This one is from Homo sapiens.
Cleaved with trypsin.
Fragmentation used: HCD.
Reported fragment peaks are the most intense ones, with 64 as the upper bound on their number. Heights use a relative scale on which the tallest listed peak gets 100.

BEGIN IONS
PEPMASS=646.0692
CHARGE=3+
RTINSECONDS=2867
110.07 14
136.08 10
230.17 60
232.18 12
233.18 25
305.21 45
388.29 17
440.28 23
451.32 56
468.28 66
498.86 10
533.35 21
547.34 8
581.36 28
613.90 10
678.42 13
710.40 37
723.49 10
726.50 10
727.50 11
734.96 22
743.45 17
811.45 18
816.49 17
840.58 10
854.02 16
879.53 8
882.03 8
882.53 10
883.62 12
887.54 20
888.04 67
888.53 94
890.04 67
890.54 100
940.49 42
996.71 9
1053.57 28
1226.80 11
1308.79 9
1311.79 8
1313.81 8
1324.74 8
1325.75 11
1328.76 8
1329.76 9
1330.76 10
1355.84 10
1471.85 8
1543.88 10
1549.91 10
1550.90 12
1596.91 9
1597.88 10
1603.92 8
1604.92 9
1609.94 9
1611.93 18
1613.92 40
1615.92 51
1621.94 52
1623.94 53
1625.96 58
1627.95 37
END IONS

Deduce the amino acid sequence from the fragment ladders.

The precursor sits at m/z 646.0692 with charge 3+, so the neutral mass is 1935.186 Da.

y series, reading in from the C-terminus, initial value water plus a proton (19.018):
y1 451.32: +432.30 = K(+304.21)
y2 883.62: +432.30 = K(+304.21)
y3 996.71: +113.09 = L/I
y5 1226.80: +230.09 = a gap that could be E + T, or M + V
y6 1355.84: +129.04 = E
How far from the last y ion to MH+? 580.35 = a gap that could be L/I + Y, after taking off the terminal +304.21

b series, N-terminal end first, starting from the mass of a proton (1.007):
b1 468.28: +467.27 = Y with the terminal +304.21
b2 581.36: +113.08 = L/I
b3 710.40: +129.04 = E
b4 811.45: +101.05 = T
b5 940.49: +129.04 = E
b6 1053.57: +113.08 = L/I
Interval from the last b ion to the full peptide (MH+ less H2O): 864.61 = a mass that would fit K(+304.21) + K(+304.21)

The assignment is (tmtpro)-YIETELK(tmtpro)K(tmtpro), and calculation gives its mass as 1935.186 Da. Caveat: nothing in these steps tells L from I.

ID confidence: 0.99
Identified fragments: 136.08 immonium Y, 305.21 intact tag, 440.28 a(1), 451.32 y(1), 468.28 b(1), 498.86 y(3)^2, 581.36 b(2), 613.90 y(5)^2, 678.42 y(6)^2, 710.40 b(3), 734.96 y(7)^2, 743.45 b(7)^2, 811.45 b(4), 883.62 y(2), 940.49 b(5), 996.71 y(3), 1053.57 b(6), 1226.80 y(5), 1355.84 y(6)